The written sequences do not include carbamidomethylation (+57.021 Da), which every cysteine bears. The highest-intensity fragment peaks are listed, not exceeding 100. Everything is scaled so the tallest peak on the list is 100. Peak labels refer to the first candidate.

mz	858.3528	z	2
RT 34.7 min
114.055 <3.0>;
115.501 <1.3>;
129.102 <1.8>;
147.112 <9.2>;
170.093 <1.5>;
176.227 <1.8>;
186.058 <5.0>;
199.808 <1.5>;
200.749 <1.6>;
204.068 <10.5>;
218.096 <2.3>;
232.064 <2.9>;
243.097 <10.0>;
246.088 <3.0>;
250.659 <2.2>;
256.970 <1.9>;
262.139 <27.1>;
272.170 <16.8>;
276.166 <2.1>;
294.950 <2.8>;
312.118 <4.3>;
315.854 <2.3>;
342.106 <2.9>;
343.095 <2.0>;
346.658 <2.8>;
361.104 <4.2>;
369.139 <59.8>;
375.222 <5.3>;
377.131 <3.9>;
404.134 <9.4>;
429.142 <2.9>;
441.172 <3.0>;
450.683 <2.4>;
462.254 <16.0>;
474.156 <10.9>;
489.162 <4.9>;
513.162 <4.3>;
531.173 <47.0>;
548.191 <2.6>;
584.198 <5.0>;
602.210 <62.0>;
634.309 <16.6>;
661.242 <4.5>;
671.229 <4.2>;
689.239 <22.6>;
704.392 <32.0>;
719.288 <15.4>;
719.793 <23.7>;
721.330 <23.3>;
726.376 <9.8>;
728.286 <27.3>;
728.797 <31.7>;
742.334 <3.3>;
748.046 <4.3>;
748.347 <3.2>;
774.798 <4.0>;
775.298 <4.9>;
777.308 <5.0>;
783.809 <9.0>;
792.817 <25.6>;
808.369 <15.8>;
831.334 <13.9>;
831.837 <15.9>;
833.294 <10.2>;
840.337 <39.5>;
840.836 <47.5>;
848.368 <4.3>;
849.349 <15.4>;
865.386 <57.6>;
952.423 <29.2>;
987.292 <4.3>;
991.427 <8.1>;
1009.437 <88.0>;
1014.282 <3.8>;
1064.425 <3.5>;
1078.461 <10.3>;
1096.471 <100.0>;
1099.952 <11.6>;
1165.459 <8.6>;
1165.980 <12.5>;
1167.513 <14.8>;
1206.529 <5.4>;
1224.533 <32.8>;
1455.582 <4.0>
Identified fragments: 129.102: y1-H2O, 147.112: y1, 262.139: y2, 375.222: y3, 462.254: y4, 531.173: b5-H2O, 602.210: b6-H2O, 634.309: y6, 689.239: b7-H2O, 721.330: y7, 783.809: y17-H2O++, 792.817: y17++, 808.369: y8, 833.294: b9-H2O, 848.368: y9-NH3, 849.349: precursor-H2O++, 865.386: y9, 952.423: y10, 991.427: y11-H2O, 1009.437: y11, 1078.461: y12-H2O, 1096.471: y12, 1167.513: y13, 1206.529: y14-H2O, 1224.533: y14
Peptide call: MAECGASGSGSSGDSLDK
Match probability: 90%
Other candidates: none in contention
Mods: only the fixed ones
Molecular formula: C64H106N20O31S2
Monoisotopic mass: 1714.6774 Da
Error: +7.9 ppm
Bonds covered: 14 of 17
Organism: Homo sapiens

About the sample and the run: Taxonomy: Homo sapiens. For digestion, trypsin was used. Frag. method: HCD.